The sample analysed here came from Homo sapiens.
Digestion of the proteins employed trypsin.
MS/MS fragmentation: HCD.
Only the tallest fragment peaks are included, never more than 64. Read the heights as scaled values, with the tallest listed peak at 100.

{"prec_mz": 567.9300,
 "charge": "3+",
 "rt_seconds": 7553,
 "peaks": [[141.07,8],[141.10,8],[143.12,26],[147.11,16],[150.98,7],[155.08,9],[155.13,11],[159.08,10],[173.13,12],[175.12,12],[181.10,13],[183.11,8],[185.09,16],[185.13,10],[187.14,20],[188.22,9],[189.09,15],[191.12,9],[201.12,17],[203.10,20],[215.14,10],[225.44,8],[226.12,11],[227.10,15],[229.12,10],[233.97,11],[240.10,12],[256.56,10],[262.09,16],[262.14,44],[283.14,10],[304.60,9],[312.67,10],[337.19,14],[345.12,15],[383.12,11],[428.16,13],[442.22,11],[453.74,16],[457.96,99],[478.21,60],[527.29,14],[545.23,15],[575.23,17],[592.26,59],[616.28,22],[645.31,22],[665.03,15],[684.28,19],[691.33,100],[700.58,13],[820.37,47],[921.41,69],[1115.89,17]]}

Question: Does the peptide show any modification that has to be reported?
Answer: Yes, it carries carbamidomethylation on C2 and deamidation on Q9.

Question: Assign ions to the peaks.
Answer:
147.11: y1
262.14: y2
478.21: y4
592.26: y5
691.33: y6
820.37: y7
921.41: y8
262.09: b2
575.23: y5-17
345.12: b3-18
545.23: b5-18
616.28: b6-18
173.13: int. TV-28
183.11: int. TV-18
185.09: int. TT-18
201.12: int. TV
203.10: int. TT
229.12: int. Q[+0.9840]V

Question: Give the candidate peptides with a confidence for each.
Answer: TC[+57.0215]TTVAFTQ[+0.9840]VNSEDK, probability 85%; TC[+57.0215]TTVAFTQVNSEDK at M+1, probability 5%
Deamidation and a 13C precursor both add about 1 Da.

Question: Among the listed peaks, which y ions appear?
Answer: y1, y2, y4, y5, y6, y7 and y8.

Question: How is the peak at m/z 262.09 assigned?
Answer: Assignment for m/z 262.09: b2, i.e. the first 2 residues (TC), charge 1+.

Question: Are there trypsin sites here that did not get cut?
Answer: Missed cleavages: none.